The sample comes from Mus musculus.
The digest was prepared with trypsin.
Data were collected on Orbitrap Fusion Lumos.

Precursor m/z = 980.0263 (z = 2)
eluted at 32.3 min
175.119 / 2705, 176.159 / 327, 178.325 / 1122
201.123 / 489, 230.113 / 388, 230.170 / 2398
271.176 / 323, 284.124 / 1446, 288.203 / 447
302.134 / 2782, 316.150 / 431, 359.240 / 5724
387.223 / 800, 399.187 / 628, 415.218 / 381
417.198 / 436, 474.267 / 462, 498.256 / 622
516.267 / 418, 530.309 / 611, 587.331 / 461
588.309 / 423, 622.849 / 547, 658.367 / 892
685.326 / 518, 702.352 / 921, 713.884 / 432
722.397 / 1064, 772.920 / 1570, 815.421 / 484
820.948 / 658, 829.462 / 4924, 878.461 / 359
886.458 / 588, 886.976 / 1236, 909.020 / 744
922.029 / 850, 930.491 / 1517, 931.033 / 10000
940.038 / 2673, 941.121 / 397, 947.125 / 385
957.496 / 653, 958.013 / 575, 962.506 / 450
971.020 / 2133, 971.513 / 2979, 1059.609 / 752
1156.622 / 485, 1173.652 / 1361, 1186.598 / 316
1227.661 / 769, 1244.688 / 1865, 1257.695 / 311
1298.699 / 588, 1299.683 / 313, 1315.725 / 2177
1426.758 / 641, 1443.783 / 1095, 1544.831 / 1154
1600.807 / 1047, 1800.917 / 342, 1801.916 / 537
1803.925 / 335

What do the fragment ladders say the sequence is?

Taking the precursor at m/z 980.0263 with its charge of 2+, we get a neutral mass of 1958.038 Da.

y series, reading in from the C-terminus, initial value water plus a proton (19.018):
y1 175.119: +156.101 = R
y2 288.203: +113.084 = L/I
y3 359.240: +71.037 = A
y4 474.267: +115.027 = D
y5 588.309: +114.042 = N
y6 702.352: +114.043 = N
y7 1059.609: +357.257 = K(+229.16)
y8 1173.652: +114.043 = N
y9 1244.688: +71.036 = A
y10 1315.725: +71.037 = A
y11 1443.783: +128.058 = Q
y12 1544.831: +101.048 = T
Last y ion to whole peptide (MH+): 414.21 = a gap, left open

b ions, from the N-terminus, starting at a proton (1.007):
b? 302.134: +301.127 = a gap, left open
b? 415.218: +113.084 = L/I
b? 516.267: +101.049 = T
b? 1257.695: +741.428 = a gap, left open
b? 1600.807: +343.112 = a gap, left open
Last b ion to MH+ minus water: 340.23 = a gap, left open

Result: <301.127>LTQAANK[+229.1629]NNDALR, incomplete where a mass is shown. Each L may be isoleucine.

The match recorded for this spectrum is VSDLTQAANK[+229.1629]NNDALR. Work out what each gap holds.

VSD accounts for the 301.127 gap (calc. 301.127).
Total: 1958.038 Da calculated, 1958.038 Da from the precursor.

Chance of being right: 99%
Marked peaks: 175.12 y1; 288.20 y2; 359.24 y3; 474.27 y4; 588.31 y5; 702.35 y6; 1059.61 y7; 1173.65 y8; 587.33 y8²⁺; 1244.69 y9; 622.85 y9²⁺; 1315.73 y10; 658.37 y10²⁺; 1443.78 y11; 722.40 y11²⁺; 1544.83 y12; 772.92 y12²⁺; 829.46 y13²⁺; 886.98 y14²⁺; 930.49 y15²⁺; 302.13 b3; 415.22 b4; 516.27 b5; 1257.70 b10; 1600.81 b13; 271.18 y2-NH3; 685.33 y6-NH3; 1156.62 y8-NH3; 1227.66 y9-NH3; 1298.70 y10-NH3; 1426.76 y11-NH3; 713.88 y11-NH3²⁺; 820.95 y13-NH3²⁺; 878.46 y14-NH3²⁺; 284.12 b3-H2O; 498.26 b5-H2O; 387.22 a4; 971.02 parent-H2O²⁺; 971.51 parent-NH3²⁺; 230.11 int. TQ; 316.15 int. SDL; 417.20 int. SDLT; 230.17 tag ion